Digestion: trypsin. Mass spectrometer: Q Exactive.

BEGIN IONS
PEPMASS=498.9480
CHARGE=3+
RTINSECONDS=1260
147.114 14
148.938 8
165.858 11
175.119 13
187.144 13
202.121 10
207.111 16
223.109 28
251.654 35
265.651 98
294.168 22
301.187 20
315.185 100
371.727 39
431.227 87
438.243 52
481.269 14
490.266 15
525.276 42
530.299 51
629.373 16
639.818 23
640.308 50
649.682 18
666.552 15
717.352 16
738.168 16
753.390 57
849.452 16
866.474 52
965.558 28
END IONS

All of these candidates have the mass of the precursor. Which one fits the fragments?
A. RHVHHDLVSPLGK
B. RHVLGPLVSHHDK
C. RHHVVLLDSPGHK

Choice C (RHHVVLLDSPGHK).

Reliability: 0.99
Fragment ions: 147.11: y1 +K, 438.24: y4 +PGH, 525.28: y5 +S, 640.31: y6 +D, 753.39: y7 +L, 866.47: y8 +L, 965.56: y9 +V, 294.17: b2 +RH, 431.23: b3 +H, 530.30: b4 +V, 265.65: b4^2+, 629.37: b5 +V, 315.19: b5^2+, 371.73: b6^2+ +L, 849.45: y8-17, 207.11: b3-18^2+